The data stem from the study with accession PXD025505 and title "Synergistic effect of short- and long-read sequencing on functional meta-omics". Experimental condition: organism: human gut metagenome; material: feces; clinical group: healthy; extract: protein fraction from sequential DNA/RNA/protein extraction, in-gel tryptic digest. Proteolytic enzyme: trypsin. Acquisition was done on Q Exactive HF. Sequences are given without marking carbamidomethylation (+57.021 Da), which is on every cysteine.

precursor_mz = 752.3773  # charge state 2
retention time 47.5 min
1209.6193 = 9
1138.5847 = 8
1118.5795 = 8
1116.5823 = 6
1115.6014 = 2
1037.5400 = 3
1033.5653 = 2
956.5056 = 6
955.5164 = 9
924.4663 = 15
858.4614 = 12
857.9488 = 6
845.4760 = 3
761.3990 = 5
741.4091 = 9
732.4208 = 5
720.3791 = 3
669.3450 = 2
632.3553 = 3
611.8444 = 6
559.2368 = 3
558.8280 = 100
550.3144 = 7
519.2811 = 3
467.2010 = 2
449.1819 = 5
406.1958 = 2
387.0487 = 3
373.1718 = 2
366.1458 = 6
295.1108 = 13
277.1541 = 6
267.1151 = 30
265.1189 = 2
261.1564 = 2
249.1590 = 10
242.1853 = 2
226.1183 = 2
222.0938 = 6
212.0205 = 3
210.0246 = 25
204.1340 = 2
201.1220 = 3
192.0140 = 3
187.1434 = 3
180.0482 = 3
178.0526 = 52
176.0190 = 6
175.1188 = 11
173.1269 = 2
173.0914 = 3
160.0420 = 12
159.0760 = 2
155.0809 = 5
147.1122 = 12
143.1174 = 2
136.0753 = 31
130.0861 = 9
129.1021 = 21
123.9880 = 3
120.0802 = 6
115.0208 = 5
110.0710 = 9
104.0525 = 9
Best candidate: MYATIYELKEDK (confident)
Modified residues: none | Molecular formula: C68H106N14O22S | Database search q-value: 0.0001 | Measured neutral mass: 1502.740 Da | Order not fixed by the main ion series: M1-Y2, K9-D11
Explained peaks:
- 104.05: imm M
- 129.10: y1-H2O
- 130.09: y1-NH3
- 136.08: imm Y
- 147.11: y1
- 267.12: a2
- 295.11: b2
- 366.15: b3
- 373.17: y3-H2O
- 406.20: internal IYE
- 449.18: b4-H2O
- 467.20: b4
- 519.28: y4
- 632.36: y5
- 761.40: y6
- 924.47: y7
- 1037.54: y8
- 1138.58: y9
- 1209.62: y10